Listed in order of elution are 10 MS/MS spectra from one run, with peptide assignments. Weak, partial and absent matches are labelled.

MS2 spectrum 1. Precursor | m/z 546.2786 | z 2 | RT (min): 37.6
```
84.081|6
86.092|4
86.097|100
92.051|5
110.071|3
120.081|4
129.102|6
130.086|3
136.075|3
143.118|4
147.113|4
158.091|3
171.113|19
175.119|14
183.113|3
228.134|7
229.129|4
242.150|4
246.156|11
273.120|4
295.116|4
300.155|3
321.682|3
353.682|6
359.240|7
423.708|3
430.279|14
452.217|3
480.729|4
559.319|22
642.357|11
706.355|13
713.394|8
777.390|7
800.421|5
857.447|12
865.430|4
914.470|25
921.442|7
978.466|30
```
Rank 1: unassigned
Observed mass: 1090.543 Da

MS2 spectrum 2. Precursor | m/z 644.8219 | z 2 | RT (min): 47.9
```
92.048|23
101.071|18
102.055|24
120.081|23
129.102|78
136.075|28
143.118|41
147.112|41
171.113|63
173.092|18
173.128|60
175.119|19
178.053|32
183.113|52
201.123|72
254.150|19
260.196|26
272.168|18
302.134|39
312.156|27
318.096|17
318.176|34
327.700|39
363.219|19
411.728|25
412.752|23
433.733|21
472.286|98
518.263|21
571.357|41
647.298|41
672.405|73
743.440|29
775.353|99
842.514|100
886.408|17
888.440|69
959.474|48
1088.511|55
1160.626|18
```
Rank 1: VTEAIQEAEE[+14.0157]R (moderate); or VTEAIQEAE[+14.0157]ER (very weak)
The site of the modification is ambiguous.
Observed mass: 1287.629 Da
Peak assignments under the best match: y1 = 175.119, y2 = 318.176, y5 = 647.298, y6 = 775.353, y7 = 888.440, y8 = 959.474, y9 = 1088.511, b2 = 201.123, b2-H2O = 183.113, b3-H2O = 312.156, a2 = 173.128, int. TEA = 302.134, immonium Q = 101.071, immonium E = 102.055

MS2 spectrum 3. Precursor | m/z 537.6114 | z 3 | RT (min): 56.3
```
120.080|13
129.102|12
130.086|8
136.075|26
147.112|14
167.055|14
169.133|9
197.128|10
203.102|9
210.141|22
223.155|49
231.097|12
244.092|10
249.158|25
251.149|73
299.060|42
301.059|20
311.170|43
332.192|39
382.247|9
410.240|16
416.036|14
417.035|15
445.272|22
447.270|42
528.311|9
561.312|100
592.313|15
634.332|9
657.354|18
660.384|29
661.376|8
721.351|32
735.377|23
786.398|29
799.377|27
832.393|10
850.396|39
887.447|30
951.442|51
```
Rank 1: none found
Observed mass: 1609.812 Da

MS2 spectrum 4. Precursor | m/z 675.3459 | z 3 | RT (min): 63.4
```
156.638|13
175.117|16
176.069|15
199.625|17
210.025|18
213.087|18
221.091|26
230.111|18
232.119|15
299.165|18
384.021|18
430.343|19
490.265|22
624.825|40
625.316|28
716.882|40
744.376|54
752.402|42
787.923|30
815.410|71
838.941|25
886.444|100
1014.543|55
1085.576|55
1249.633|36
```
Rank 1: YGQTAAALYAKAAGQNAQAR (very strong)
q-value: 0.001
Observed mass: 2023.016 Da
Termini: one end was not made by the enzyme
Residues the ladder does not order: Y1-G2, Q3-T4, A7-L8, G14-A19
Peak assignments: y1 = 175.117, y7 = 744.376, y8 = 815.410, y9 = 886.444, y10 = 1014.543, y11 = 1085.576, y12 2+ = 624.825, y14 2+ = 716.882, y15 2+ = 752.402, y16 2+ = 787.923, b2 = 221.091, int. QT = 230.111

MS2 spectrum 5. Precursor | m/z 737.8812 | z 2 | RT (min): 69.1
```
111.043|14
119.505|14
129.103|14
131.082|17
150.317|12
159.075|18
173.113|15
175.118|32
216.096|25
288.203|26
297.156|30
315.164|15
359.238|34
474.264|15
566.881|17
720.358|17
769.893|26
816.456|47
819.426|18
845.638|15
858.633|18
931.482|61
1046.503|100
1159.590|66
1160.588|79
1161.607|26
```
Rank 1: VSQLDDTQLDAIR isolated at M+1 (very strong)
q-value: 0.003
Observed mass: 1473.748 Da (M+1 peak)
Residues the ladder does not order: V1-Q3, T7-L9
Peak assignments: y1 = 175.118, y2 = 288.203, y3 = 359.238, y4 = 474.264, y7 = 816.456, y8 = 931.482, y9 = 1046.503, y10 = 1159.590, b3 = 315.164, b3-H2O = 297.156, int. SQ = 216.096, y10 isotope = 1160.588

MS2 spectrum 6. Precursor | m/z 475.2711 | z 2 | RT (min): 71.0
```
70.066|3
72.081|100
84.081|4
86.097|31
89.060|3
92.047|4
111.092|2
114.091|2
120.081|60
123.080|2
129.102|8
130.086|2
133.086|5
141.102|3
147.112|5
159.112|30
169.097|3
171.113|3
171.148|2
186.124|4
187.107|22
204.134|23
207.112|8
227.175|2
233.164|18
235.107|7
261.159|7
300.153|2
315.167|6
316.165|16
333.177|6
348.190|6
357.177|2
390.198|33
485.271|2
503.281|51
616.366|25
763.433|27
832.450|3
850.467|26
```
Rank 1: unassigned
Observed mass: 948.528 Da

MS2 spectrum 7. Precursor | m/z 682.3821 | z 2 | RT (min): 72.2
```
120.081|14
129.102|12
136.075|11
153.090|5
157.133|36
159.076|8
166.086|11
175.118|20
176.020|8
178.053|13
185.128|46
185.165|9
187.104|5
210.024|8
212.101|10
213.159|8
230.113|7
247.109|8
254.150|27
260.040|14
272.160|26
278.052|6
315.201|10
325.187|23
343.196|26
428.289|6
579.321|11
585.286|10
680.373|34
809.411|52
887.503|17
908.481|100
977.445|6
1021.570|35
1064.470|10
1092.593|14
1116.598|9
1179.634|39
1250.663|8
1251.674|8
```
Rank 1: KE[+14.0157]ALRNHQTPR (moderate); or LASSFSVEAILAR (very weak)
Another sequence also explains some of the peaks.
Observed mass: 1362.750 Da
Peak assignments under the best match: y1 = 175.118, y7 = 908.481, y8 = 1021.570, b2 = 272.160, b3 = 343.196, b9 = 1092.593, b2-H2O = 254.150, b3-H2O = 325.187, a3 = 315.201

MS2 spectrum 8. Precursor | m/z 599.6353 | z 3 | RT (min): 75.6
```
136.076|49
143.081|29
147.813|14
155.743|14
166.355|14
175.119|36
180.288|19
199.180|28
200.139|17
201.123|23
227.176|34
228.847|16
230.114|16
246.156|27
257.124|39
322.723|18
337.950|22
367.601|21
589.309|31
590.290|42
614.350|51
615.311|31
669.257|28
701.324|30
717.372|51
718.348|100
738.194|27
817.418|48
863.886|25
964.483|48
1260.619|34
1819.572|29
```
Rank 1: AANLYTQAFVQNTQ[+0.9840]AR (weak); or AANLYTQAFVQN[+0.9840]TQAR (weak)
The site of the modification is ambiguous.
Observed mass: 1795.884 Da
Peak assignments under the best match: y1 = 175.119, y2 = 246.156, y5 = 590.290, y6 = 718.348, y7 = 817.418, y8 = 964.483, b2 = 143.081, b3 = 257.124, y4-NH3 2+ = 230.114, y6-NH3 = 701.324, immonium Y = 136.076

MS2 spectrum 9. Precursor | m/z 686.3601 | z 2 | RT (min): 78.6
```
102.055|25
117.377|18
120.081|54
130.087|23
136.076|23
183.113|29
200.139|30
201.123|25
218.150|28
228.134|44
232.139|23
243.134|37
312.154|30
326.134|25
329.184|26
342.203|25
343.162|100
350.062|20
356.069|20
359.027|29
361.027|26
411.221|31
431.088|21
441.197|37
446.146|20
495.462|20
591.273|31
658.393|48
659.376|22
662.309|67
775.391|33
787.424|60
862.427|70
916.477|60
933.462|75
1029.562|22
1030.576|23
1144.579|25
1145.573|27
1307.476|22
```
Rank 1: unknown
Observed mass: 1370.706 Da

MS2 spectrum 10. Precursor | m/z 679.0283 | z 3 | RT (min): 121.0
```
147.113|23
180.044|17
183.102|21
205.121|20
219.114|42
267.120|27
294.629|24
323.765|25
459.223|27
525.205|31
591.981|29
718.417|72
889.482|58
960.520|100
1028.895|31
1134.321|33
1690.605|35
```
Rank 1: FAAGSAAGALGSLAGNPFDVLK isolated at M+1 (weak)
Observed mass: 2034.063 Da (M+1 peak)
Peak assignments: y1 = 147.113, y6 = 718.417, y8 = 889.482, y9 = 960.520, b2 = 219.114, int. PFDV = 459.223

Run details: Metaproteomics of free-living bacterioplankton (0.2–3 µm) during a North Sea spring phytoplankton bloom, sampled at 7 am and 9 pm on three consecutive days to resolve semi-diurnal changes, plus single morning samples six days before and four days after to capture longer-term changes. Each filter was analysed in replicate by gel fractionation LC-MS/MS. Sample conditions: organism: bacterioplankton community (unclassified bacteria); material: seawater, 0.2-3 µm filter fraction (free-living bacteria); setting: coastal North Sea, 1 m depth, spring phytoplankton bloom; time: sampling day 7; time of day: 9 pm (late); fraction: gel slice 20. The protein sample was treated with trypsin for digestion. MS/MS on Q Exactive, fragmentation by HCD.